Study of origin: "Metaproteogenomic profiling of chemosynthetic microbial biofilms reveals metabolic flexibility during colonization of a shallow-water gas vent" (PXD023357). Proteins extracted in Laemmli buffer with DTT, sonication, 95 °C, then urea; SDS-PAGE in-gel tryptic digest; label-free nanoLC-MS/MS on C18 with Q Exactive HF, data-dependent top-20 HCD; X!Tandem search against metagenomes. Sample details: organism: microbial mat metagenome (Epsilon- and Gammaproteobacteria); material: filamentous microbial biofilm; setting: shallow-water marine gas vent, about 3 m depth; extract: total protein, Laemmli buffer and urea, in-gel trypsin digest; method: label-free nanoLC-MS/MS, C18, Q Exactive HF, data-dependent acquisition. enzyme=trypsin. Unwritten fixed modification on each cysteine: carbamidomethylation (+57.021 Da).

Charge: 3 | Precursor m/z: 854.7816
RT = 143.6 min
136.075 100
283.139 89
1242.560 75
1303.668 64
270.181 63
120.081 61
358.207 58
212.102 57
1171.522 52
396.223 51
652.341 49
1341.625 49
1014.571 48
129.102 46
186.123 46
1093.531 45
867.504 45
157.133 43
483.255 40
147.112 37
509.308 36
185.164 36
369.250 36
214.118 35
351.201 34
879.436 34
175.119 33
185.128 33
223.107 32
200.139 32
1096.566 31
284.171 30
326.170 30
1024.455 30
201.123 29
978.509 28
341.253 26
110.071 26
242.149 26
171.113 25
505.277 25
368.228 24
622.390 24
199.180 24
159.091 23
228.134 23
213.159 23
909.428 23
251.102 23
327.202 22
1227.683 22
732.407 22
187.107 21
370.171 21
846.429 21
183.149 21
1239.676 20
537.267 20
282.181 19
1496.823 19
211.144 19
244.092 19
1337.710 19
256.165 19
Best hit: YSPNAIIISVSNPLDVM(+15.99)TYAIHK [90%]
Mods: oxidation on M17
Elemental formula: C116H184N28O35S
Neutral mass: 2561.323 Da
Peak labels: 110.071 is immonium H, 129.102 is y(1)-H2O, 136.075 is immonium Y, 147.112 is y(1), 223.107 is a(2), 251.102 is b(2), 283.139 is internal PNA, 284.171 is y(2), 326.170 is internal PLD, 370.171 is internal SPNA, 396.223 is internal PNAI, 509.308 is internal PNAII, 622.390 is internal PNAIII, 652.341 is y(11) 2+, 732.407 is y(6), 879.436 is y(7), 978.509 is y(8), 1093.531 is y(9), 1239.676 is y(11)-CH4SO, 1303.668 is y(11)